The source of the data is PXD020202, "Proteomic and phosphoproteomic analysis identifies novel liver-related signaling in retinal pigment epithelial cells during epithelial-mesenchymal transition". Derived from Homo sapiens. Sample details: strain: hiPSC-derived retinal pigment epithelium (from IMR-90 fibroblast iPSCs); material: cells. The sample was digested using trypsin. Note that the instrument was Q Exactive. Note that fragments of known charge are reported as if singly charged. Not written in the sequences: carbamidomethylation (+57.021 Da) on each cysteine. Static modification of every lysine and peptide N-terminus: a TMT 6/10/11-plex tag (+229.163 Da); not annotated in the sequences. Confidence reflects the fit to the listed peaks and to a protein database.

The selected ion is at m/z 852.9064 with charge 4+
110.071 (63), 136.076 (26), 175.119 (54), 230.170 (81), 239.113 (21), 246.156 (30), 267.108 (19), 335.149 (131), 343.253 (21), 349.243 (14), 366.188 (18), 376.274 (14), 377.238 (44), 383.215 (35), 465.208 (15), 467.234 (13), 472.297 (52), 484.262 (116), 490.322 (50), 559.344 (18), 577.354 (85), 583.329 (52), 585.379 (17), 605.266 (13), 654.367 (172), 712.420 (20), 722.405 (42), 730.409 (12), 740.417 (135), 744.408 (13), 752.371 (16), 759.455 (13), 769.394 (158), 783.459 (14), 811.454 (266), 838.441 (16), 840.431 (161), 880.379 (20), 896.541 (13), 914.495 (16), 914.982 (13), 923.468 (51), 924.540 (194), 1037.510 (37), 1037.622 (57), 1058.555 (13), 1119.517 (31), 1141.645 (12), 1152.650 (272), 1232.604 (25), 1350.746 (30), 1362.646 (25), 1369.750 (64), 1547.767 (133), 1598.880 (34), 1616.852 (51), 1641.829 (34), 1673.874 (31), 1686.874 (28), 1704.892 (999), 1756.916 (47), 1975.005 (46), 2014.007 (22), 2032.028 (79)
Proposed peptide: FLSYALIDPTHEGTAEGM[+15.9949]ENM[+15.9949]ADAVTHAR, very high
Modified residues: oxidation on M18 and oxidation on M21
Monoisotopic mass: 3407.5965 Da
Backbone bonds with an ion: 22 of 28
Protein: Golgi-specific brefeldin A-resistance guanine nucleotide exchange factor 1 (GBF1, Q92538)
Neutral mass: 3407.596 Da
Peak assignments: {"175.12": "y1", "246.16": "y2", "383.22": "y3", "484.26": "y4", "583.33": "y5", "654.37": "y6", "769.39": "y7", "840.43": "y8", "377.24": "b1", "490.32": "b2", "577.35": "b3", "740.42": "b4", "811.45": "b5", "924.54": "b6", "1037.62": "b7", "1152.65": "b8", "1350.75": "b10", "744.41": "b11^2", "1616.85": "b12", "1673.87": "b13", "1975.01": "b16", "2032.03": "b17", "366.19": "y3-NH3", "467.23": "y4-NH3", "752.37": "y7-NH3", "923.47": "y9-CH4SO", "1037.51": "y10-CH4SO", "559.34": "b3-H2O", "722.41": "b4-H2O", "1756.92": "b14-H2O", "2014.01": "b17-H2O", "349.24": "a1", "712.42": "a4", "783.46": "a5", "896.54": "a6", "239.11": "internal TH", "267.11": "internal HE", "465.21": "internal PTHE", "110.07": "Imm-H", "136.08": "Imm-Y", "230.17": "intact tag"}